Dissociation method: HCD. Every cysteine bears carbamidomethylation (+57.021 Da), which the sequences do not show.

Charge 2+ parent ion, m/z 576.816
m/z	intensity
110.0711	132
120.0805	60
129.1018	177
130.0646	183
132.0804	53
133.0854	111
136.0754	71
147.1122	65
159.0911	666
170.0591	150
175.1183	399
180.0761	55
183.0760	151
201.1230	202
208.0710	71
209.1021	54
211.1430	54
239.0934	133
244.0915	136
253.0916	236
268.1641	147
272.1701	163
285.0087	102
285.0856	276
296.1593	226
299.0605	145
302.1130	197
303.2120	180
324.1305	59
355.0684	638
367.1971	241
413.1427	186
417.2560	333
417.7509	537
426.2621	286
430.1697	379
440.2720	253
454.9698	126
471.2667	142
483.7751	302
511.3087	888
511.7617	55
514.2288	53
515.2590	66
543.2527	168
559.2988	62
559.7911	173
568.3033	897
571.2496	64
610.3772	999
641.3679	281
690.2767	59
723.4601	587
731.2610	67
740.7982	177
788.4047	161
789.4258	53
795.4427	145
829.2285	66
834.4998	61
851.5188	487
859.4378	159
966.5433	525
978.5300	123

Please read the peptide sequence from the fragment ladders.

The precursor sits at m/z 576.816 with charge 2+, so the neutral mass is 1151.617 Da.

The y series is read from the C-terminus and starts from water plus a proton (19.018):
y1 175.1183: +156.1005 = R
y2 303.2120: +128.0937 = K
y3 440.2720: +137.0600 = H
y4 511.3087: +71.0367 = A
y5 610.3772: +99.0685 = V
y6 723.4601: +113.0829 = L/I
y7 851.5188: +128.0587 = Q
y8 966.5433: +115.0245 = D
MH+ minus the last y ion: 186.08 = W

b ladder (N-terminus first), start = proton (1.007):
b2 302.1130: +301.1057 = a gap that could be D + W
b3 430.1697: +128.0567 = Q
b4 543.2527: +113.0830 = L/I

It matches WDQLVAHKR, which is 1151.620 Da by calculation. The masses do not tell L from I, so that choice is not read from the ladders.

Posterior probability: 99%
Peak labels: imm H 110.0711, imm W 159.0911, y1+ 175.1183, internal AH 209.1021, internal DQ 244.0915, b2+ 302.1130, y2+ 303.2120, b3-NH3+ 413.1427, y7-NH3++ 417.7509, y7++ 426.2621, b3+ 430.1697, y3+ 440.2720, y8++ 483.7751, y4+ 511.3087, a4+ 515.2590, b4+ 543.2527, precursor-NH3++ 568.3033, y5+ 610.3772, y6+ 723.4601, y7-NH3+ 834.4998, y7+ 851.5188, y8+ 966.5433